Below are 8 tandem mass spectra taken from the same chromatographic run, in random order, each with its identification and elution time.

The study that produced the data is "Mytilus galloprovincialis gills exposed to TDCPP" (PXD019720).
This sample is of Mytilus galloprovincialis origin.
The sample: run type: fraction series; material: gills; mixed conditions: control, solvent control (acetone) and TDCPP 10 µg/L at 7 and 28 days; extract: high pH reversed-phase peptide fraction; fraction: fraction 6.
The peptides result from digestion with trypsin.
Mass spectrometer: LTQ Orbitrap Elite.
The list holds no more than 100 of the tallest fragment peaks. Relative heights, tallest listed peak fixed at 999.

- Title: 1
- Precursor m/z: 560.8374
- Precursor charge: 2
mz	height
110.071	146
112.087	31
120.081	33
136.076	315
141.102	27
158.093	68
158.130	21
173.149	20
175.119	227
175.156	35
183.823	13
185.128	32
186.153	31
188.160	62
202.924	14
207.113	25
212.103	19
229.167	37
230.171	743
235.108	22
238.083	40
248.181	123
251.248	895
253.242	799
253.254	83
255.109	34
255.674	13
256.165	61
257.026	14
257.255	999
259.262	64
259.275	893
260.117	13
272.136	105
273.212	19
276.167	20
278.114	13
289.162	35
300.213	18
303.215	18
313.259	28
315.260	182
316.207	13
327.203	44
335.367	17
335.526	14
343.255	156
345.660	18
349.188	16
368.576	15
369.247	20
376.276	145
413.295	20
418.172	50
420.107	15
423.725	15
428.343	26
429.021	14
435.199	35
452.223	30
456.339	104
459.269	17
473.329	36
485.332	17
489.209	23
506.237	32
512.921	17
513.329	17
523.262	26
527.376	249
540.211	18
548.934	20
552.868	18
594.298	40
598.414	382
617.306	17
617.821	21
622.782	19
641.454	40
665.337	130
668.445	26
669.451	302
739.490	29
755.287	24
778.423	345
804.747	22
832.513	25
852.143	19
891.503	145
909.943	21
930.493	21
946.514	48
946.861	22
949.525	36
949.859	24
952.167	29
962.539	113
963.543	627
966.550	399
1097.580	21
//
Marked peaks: 175.119 -> y1+, 289.162 -> y2+, 452.223 -> y3+, 523.262 -> y4+, 594.298 -> y5+, 665.337 -> y6+, 778.423 -> y7+, 343.255 -> b1+, 456.339 -> b2+, 527.376 -> b3+, 598.414 -> b4+, 669.451 -> b5+, 832.513 -> b6+, 158.093 -> y1-NH3+, 272.136 -> y2-NH3+, 435.199 -> y3-NH3+, 506.237 -> y4-NH3+, 315.260 -> a1+, 428.343 -> a2+, 641.454 -> a5+, 256.165 -> IAA internal, 327.203 -> IAAA internal, 112.087 -> R-NH3 immonium, 136.076 -> Y immonium, 230.171 -> cleaved tag
Candidates:
- [+229.1629]-IIAAAYNR (very strong)
RT: 89.6 min

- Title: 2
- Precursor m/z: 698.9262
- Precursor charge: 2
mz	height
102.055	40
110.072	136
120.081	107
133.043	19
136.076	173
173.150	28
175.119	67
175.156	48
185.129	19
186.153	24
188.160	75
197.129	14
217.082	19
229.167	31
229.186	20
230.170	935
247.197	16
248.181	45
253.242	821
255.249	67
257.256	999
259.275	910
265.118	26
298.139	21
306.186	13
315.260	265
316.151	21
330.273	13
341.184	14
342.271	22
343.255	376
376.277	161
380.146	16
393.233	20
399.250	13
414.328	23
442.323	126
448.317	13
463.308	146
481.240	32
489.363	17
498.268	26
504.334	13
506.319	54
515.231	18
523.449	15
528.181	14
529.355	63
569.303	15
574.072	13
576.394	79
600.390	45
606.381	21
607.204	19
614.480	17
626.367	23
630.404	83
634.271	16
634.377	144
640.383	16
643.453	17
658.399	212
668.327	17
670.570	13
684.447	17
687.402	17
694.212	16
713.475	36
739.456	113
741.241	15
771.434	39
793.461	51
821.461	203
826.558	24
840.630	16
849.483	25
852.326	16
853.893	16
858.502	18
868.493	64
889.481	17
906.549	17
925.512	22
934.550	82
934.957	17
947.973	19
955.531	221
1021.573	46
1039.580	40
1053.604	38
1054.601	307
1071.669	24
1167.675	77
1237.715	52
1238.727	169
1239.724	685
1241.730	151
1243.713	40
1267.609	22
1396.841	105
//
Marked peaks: 376.277 -> y1+, 463.308 -> y2+, 576.394 -> y3+, 739.456 -> y4+, 868.493 -> y5+, 955.531 -> y6+, 1054.601 -> y7+, 343.255 -> b1+, 442.323 -> b2+, 529.355 -> b3+, 658.399 -> b4+, 821.461 -> b5+, 934.550 -> b6+, 1021.573 -> b7+, 640.383 -> b4-H2O+, 315.260 -> a1+, 414.328 -> a2+, 630.404 -> a4+, 906.549 -> a6+, 1396.841 -> parent+, 298.139 -> VSE-H2O internal, 316.151 -> VSE internal, 380.146 -> SEY internal, 102.055 -> E immonium, 136.076 -> Y immonium, 230.170 -> cleaved tag
Candidates:
- [+229.1629]-IVSEYLSK[+229.1629] (very strong)
RT: 132.1 min

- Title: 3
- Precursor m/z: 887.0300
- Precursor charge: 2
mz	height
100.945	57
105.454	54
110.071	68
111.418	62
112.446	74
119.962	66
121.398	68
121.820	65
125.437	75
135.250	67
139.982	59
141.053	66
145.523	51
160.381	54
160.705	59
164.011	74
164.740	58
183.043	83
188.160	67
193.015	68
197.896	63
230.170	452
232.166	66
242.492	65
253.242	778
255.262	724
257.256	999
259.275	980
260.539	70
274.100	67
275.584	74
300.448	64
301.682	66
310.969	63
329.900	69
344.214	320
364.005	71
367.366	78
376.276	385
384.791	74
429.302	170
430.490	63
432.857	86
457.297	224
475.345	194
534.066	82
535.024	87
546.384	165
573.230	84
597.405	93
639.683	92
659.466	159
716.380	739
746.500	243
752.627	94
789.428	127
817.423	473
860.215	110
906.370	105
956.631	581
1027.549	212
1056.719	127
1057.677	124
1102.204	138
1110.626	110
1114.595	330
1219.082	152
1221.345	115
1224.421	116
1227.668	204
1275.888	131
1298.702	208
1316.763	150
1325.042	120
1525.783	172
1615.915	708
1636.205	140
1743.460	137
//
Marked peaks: 376.276 -> y1+, 475.345 -> y2+, 546.384 -> y3+, 659.466 -> y4+, 746.500 -> y5+, 956.631 -> y7+, 1057.677 -> y8+, 1316.763 -> y11+, 344.214 -> b1+, 457.297 -> b2+, 716.380 -> b5+, 817.423 -> b6+, 1027.549 -> b8+, 1114.595 -> b9+, 1227.668 -> b10+, 1298.702 -> b11+, 429.302 -> a2+, 789.428 -> a6+, 230.170 -> cleaved tag
Candidates:
- [+229.1629]-NLSGDTPLSLAVK[+229.1629] (very strong)
RT: 146.9 min

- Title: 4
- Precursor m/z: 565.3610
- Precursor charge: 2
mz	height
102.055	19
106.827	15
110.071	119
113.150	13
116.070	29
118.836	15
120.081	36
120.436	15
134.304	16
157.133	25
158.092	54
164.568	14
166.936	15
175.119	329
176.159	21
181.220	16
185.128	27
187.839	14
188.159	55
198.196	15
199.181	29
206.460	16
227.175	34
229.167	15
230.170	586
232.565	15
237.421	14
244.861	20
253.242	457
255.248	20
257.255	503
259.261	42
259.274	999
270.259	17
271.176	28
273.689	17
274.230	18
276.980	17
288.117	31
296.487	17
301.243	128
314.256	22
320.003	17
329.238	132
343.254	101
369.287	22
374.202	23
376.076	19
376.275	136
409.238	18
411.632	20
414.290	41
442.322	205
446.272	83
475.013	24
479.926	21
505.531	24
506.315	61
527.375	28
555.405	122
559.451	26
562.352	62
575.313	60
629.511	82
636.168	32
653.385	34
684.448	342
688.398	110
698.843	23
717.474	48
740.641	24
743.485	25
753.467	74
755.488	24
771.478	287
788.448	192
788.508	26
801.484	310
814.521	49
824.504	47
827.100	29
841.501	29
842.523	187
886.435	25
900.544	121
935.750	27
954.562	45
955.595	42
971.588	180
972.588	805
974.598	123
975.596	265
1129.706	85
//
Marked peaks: 175.119 -> y1+, 446.272 -> y4+, 575.313 -> y5+, 688.398 -> y6+, 801.484 -> y7+, 329.238 -> b1+, 442.322 -> b2+, 555.405 -> b3+, 684.448 -> b4+, 771.478 -> b5+, 842.523 -> b6+, 955.595 -> b7+, 158.092 -> y1-NH3+, 271.176 -> y2-NH3+, 753.467 -> b5-H2O+, 824.504 -> b6-H2O+, 301.243 -> a1+, 743.485 -> a5+, 814.521 -> a6+, 1129.706 -> parent+, 288.117 -> ESA internal, 102.055 -> E immonium, 230.170 -> cleaved tag
Candidates:
- [+229.1629]-VLLESAIR (very strong)
RT: 119.9 min

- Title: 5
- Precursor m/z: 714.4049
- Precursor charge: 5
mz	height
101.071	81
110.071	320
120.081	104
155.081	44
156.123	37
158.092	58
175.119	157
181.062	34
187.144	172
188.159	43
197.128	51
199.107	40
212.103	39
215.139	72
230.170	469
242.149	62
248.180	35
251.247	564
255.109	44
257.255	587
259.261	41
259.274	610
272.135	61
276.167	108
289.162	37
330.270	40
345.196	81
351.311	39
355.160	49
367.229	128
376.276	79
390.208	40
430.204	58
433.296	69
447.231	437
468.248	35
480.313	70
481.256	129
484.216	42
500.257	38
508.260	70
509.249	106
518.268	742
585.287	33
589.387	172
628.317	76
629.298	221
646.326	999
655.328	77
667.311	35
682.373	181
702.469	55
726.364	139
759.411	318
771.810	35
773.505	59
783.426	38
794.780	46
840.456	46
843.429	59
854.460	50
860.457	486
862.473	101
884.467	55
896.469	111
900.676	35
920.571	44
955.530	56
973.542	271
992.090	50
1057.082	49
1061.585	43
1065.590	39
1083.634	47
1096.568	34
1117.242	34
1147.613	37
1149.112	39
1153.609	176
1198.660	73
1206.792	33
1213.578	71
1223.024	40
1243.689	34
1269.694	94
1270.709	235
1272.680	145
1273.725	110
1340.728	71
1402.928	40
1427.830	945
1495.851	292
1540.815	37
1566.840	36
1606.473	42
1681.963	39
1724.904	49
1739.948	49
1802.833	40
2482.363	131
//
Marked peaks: 175.119 -> y1+, 289.162 -> y2+, 390.208 -> y3+, 447.231 -> y4+, 518.268 -> y5+, 646.326 -> y6+, 759.411 -> y7+, 860.457 -> y8+, 973.542 -> y9+, 367.229 -> b1+, 480.313 -> b2+, 682.373 -> b4+, 1495.851 -> b9+, 2482.363 -> b16+, 158.092 -> y1-NH3+, 272.135 -> y2-NH3+, 430.204 -> y4-NH3+, 500.257 -> y5-H2O+, 628.317 -> y6-H2O+, 629.298 -> y6-NH3+, 843.429 -> y8-NH3+, 955.530 -> y9-H2O+, 1340.728 -> y13-H2O+, 187.144 -> TL-CO internal, 197.128 -> TL-H2O internal, 215.139 -> TL internal, 242.149 -> LQ internal, 101.071 -> Q immonium, 110.071 -> H immonium, 230.170 -> cleaved tag
Candidates:
- [+229.1629]-HISDIK[+229.1629]VEDLDK[+229.1629]EGNTLLTLQAGTNR (very strong)
RT: 142.4 min

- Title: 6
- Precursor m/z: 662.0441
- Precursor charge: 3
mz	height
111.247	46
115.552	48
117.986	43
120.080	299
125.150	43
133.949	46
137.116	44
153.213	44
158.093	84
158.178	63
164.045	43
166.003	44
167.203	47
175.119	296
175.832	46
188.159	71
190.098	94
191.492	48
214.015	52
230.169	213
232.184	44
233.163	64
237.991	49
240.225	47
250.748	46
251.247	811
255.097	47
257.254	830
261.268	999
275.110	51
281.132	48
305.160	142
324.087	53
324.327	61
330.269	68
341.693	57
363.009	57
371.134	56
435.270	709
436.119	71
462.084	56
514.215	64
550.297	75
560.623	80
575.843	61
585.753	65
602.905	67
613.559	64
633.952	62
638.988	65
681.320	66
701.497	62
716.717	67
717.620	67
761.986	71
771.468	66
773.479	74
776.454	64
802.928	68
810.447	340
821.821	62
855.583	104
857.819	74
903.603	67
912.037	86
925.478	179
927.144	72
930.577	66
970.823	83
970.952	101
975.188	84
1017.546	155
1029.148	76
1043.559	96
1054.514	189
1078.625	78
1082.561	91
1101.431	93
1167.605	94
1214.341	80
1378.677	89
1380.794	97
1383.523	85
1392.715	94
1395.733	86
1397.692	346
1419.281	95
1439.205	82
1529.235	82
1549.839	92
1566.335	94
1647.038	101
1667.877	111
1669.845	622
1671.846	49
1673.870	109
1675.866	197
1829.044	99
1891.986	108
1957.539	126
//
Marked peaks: 175.119 -> y1+, 435.270 -> y3+, 550.297 -> y4+, 810.447 -> y6+, 925.478 -> y7+, 1054.514 -> y8+, 1167.605 -> y9+, 1397.692 -> y11+, 1549.839 -> b9+, 158.093 -> y1-NH3+, 305.160 -> y2-NH3+, 120.080 -> F immonium, 230.169 -> cleaved tag
Candidates:
- [+229.1629]-K[+229.1629]TELEDFIDLFR (very strong)
RT: 204.3 min

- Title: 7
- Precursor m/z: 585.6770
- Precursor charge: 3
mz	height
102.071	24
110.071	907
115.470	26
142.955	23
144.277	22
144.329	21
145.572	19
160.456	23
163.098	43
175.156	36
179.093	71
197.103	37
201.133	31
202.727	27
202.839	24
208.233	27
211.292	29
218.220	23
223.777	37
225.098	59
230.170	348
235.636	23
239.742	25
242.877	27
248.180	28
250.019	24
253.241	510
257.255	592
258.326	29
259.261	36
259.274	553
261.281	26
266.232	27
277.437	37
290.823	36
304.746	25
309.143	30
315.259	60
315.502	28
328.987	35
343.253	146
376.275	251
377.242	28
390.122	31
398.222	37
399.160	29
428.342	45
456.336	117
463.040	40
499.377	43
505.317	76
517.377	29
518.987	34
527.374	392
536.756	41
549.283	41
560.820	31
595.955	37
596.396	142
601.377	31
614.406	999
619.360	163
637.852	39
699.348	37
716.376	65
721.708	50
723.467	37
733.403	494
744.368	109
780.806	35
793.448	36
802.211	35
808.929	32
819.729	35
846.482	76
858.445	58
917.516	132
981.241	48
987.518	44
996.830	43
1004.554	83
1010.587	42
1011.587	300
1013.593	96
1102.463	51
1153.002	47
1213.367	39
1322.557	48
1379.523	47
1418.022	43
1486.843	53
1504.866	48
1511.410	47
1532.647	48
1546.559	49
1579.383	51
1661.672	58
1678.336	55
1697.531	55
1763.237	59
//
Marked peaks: 376.275 -> y1+, 505.317 -> y2+, 619.360 -> y3+, 733.403 -> y4+, 846.482 -> y5+, 917.516 -> y6+, 1004.554 -> y7+, 343.253 -> b1+, 456.336 -> b2+, 527.374 -> b3+, 614.406 -> b4+, 716.376 -> y4-NH3+, 596.396 -> b4-H2O+, 315.259 -> a1+, 428.342 -> a2+, 499.377 -> a3+, 197.103 -> SH-CO internal, 225.098 -> SH internal, 110.071 -> H immonium, 230.170 -> cleaved tag
Candidates:
- [+229.1629]-LIASHSALNNEK[+229.1629] (very strong)
RT: 77.6 min

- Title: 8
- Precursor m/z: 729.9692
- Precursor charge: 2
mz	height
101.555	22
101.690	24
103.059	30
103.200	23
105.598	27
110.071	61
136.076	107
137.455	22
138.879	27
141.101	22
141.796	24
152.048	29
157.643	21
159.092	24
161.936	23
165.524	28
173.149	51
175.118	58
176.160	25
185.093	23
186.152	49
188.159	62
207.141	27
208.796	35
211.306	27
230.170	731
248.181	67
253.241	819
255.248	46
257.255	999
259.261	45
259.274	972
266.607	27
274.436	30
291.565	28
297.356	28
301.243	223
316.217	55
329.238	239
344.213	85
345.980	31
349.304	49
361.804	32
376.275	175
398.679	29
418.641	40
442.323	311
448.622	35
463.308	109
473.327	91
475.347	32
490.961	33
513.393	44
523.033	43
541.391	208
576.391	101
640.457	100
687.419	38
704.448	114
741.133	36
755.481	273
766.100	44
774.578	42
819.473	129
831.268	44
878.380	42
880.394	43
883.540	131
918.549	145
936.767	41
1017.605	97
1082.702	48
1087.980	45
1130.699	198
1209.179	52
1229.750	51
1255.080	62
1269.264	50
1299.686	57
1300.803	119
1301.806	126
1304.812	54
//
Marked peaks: 376.275 -> y1+, 463.308 -> y2+, 576.391 -> y3+, 704.448 -> y4+, 819.473 -> y5+, 918.549 -> y6+, 1017.605 -> y7+, 1130.699 -> y8+, 329.238 -> b1+, 442.323 -> b2+, 541.391 -> b3+, 640.457 -> b4+, 755.481 -> b5+, 883.540 -> b6+, 687.419 -> y4-NH3+, 344.213 -> y4-NH3++, 301.243 -> a1+, 513.393 -> a3+, 230.170 -> cleaved tag
Candidates:
- [+229.1629]-VLVVDQLSK[+229.1629] (very strong)
RT: 136.8 min